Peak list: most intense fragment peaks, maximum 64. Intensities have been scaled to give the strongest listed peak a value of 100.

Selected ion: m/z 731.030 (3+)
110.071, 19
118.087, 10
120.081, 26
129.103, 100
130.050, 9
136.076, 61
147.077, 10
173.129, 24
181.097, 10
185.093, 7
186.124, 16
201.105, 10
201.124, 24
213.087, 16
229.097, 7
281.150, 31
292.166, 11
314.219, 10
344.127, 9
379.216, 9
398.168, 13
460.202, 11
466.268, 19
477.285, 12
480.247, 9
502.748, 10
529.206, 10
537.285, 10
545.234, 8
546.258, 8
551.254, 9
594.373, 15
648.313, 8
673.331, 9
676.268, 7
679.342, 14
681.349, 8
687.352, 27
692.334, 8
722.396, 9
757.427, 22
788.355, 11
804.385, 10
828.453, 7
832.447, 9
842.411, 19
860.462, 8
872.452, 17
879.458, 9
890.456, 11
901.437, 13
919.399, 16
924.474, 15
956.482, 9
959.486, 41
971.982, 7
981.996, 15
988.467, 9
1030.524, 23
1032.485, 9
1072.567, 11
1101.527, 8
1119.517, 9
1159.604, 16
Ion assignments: {"118.09": "y1", "281.15": "y2", "466.27": "y4", "757.43": "y6", "379.22": "y6^2", "872.45": "y7", "959.49": "y8", "480.25": "y8^2", "1072.57": "y9", "1159.60": "y10", "924.47": "y16^2", "982.00": "y17^2", "1030.52": "y18^2", "687.35": "y18^3", "344.13": "b3", "529.21": "b5", "919.40": "b8", "460.20": "b8^2", "1032.49": "b9", "1119.52": "b10", "551.25": "b10-H2O^2", "201.11": "a2", "173.13": "int. IS-CO", "185.09": "int. PD-CO", "186.12": "int. KG", "201.12": "int. IS", "213.09": "int. PD", "292.17": "int. YK", "314.22": "int. KGK", "398.17": "int. PDGQ", "477.29": "int. YKGK", "545.23": "int. PDGQF", "673.33": "int. PDGQFK", "120.08": "imm F", "136.08": "imm Y"}
Peptide: MPDGQFKDISLSDYKGKYV - 0.99
Mods: none; Molecular formula: C99H151N23O31S; Calculated mass: 2190.0667 Da; Share of listed intensity explained: 61%; Protein match: Peroxiredoxin-1 (PRDX1, Q06830); Position in protein: 21-39; Protein's organism: Homo sapiens; Precursor neutral mass: 2190.068 Da; Order taken from the database: G4-Q5, F6-D8, Y14-K15, G16-K17

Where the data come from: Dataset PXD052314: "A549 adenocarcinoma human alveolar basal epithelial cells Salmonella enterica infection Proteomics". The study's record names Escherichia coli and Homo sapiens. Experimental condition: strain: A549; material: cells. The experiment did not involve protease digestion of the sample. Instrument: Orbitrap Exploris 480, HCD.